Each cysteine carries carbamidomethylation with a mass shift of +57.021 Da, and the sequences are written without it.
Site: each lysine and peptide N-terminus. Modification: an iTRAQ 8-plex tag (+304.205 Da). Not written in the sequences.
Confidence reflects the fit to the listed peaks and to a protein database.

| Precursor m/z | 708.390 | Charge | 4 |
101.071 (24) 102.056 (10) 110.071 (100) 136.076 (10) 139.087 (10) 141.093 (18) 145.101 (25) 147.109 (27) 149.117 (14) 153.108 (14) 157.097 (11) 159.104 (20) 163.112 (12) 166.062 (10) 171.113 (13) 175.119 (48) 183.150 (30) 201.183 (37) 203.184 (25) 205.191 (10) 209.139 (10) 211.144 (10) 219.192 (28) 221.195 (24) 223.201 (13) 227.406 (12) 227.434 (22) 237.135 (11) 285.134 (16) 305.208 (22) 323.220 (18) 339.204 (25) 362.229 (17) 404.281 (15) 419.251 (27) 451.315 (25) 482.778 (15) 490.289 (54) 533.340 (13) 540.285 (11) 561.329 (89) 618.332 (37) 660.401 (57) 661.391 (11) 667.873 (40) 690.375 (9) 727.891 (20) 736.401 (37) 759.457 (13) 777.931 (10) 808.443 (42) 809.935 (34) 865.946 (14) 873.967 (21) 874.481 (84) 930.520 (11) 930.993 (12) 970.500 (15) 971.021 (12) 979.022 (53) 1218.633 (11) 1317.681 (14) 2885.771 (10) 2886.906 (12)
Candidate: NAAVVDPLQFHVGVDRPGATHVAR 0.99
Calculated mass: 2829.5305 Da | Matched intensity: 65% | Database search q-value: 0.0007 | From protein: Ribosomal protein S6 kinase (RPS6KA5, A0A452EZT2) | Organism: Capra hircus | Neutral mass: 2829.531 Da
Assignments:
101.071 (24)[immonium Q] 102.056 (10)[unknown] 110.071 (100)[immonium H] 136.076 (10)[unknown] 139.087 (10)[unknown] 141.093 (18)[unknown] 145.101 (25)[unknown] 147.109 (27)[unknown] 149.117 (14)[unknown] 153.108 (14)[unknown] 157.097 (11)[int(VG)] 159.104 (20)[unknown] 163.112 (12)[unknown] 166.062 (10)[unknown] 171.113 (13)[int(AV)] 175.119 (48)[y1] 183.150 (30)[int(PL-28)] 201.183 (37)[unknown] 203.184 (25)[unknown] 205.191 (10)[unknown] 209.139 (10)[int(HV-28)] 211.144 (10)[int(PL)] 219.192 (28)[unknown] 221.195 (24)[unknown] 223.201 (13)[unknown] 227.406 (12)[unknown] 227.434 (22)[unknown] 237.135 (11)[int(HV)] 285.134 (16)[int(FH)] 305.208 (22)[unknown] 323.220 (18)[unknown] 339.204 (25)[int(PLQ)] 362.229 (17)[unknown] 404.281 (15)[unknown] 419.251 (27)[b1] 451.315 (25)[unknown] 482.778 (15)[y9^2] 490.289 (54)[b2] 533.340 (13)[a3] 540.285 (11)[y10^2] 561.329 (89)[b3] 618.332 (37)[y12^2] 660.401 (57)[b4] 661.391 (11)[unknown] 667.873 (40)[y13^2] 690.375 (9)[unknown] 727.891 (20)[y14-17^2] 736.401 (37)[y14^2] 759.457 (13)[b5] 777.931 (10)[unknown] 808.443 (42)[y8] 809.935 (34)[y15^2] 865.946 (14)[unknown] 873.967 (21)[y16^2] 874.481 (84)[b6] 930.520 (11)[y17^2] 930.993 (12)[unknown] 970.500 (15)[y18-17^2] 971.021 (12)[unknown] 979.022 (53)[y18^2] 1218.633 (11)[y12-17] 1317.681 (14)[y13-17] 2885.771 (10)[unknown] 2886.906 (12)[unknown]

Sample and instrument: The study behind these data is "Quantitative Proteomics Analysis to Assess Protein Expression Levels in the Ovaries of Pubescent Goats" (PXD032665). Sample source (organism): Capra hircus. Sample conditions: strain: Anhui white goat; material: ovary; itraq mix: prepubertal and pubertal ovaries. The digesting enzyme was trypsin. Measured on Q Exactive HF.